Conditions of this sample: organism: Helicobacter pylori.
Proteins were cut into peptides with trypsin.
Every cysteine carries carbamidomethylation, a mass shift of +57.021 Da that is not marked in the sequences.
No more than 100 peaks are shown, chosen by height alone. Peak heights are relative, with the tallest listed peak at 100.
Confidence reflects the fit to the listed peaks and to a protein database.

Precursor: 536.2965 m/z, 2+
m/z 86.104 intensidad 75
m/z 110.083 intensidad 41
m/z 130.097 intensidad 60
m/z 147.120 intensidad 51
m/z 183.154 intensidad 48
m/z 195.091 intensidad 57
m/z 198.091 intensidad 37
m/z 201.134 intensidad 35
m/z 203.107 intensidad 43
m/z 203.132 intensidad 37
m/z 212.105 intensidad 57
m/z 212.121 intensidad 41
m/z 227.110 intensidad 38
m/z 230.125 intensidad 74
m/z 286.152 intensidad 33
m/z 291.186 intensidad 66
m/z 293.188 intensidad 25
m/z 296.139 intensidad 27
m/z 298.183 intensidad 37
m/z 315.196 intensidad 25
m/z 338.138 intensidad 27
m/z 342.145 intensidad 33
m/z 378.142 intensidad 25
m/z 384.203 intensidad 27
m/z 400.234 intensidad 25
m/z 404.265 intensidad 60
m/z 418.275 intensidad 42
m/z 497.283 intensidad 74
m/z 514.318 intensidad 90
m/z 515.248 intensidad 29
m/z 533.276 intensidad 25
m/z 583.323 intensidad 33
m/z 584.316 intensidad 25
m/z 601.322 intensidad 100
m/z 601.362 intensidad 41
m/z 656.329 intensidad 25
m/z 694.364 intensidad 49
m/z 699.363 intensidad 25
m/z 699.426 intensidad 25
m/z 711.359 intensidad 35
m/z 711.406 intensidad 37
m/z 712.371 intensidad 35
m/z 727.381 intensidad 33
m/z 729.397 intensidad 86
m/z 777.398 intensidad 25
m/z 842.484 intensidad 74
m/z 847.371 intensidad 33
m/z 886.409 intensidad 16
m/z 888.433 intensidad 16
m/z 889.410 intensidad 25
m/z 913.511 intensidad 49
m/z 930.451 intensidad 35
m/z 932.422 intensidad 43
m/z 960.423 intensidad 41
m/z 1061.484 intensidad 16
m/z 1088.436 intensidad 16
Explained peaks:
601.322: y5
729.397: y6
842.484: y7
212.105: b3-H2O
913.511: y8
712.371: y6-NH3
286.152: y2-H2O
583.323: y5-H2O
Suggested sequence: ASALQSPLER
Match confidence: 90%
Runners-up: none
Mods: none
Intensity explained: 20%
Protein: Na(+)/H(+) antiporter NhaA (nhaA, O26076)
Taxon: Helicobacter pylori
Neutral mass: 1070.578 Da